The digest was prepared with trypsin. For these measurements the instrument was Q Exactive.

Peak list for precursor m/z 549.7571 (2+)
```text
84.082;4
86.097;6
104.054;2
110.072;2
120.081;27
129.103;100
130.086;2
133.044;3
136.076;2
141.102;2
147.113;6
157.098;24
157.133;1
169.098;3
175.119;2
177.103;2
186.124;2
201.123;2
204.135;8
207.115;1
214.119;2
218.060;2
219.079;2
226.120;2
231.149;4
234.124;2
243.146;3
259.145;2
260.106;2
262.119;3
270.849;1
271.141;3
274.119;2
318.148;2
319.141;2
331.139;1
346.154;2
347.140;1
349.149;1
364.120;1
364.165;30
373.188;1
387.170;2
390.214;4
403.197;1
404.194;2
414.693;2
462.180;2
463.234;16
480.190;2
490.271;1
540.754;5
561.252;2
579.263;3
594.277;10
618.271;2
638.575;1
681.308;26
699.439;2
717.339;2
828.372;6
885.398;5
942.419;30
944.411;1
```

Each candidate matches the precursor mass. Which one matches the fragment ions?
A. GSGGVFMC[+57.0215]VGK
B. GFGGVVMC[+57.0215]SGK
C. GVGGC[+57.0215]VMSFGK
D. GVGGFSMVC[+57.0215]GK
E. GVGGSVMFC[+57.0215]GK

D

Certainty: confident
Explained peaks: 129.103 a2 | 942.419 y9 | 364.165 y3 | 120.081 F immonium | 681.308 y6 | 157.098 b2 | 463.234 y4 | 594.277 y5 | 204.135 y2 | 828.372 y7 | 147.113 y1 | 885.398 y8 | 540.754 parent-H2O^2 | 84.082 K-NH3 immonium | 243.146 a4 | 262.119 int. GGF | 133.044 C(cam) immonium | 271.141 b4 | 214.119 b3 | 130.086 y1-NH3 | 318.148 int. SMV | 346.154 y3-H2O | 104.054 M immonium | 219.079 int. SM | 218.060 int. C[+57.0215]G | 260.106 int. VC[+57.0215] | 414.693 y7^2 | 186.124 a3 | 618.271 b7-H2O | 717.339 b8-H2O | 349.149 int. GGFS | 347.140 y3-NH3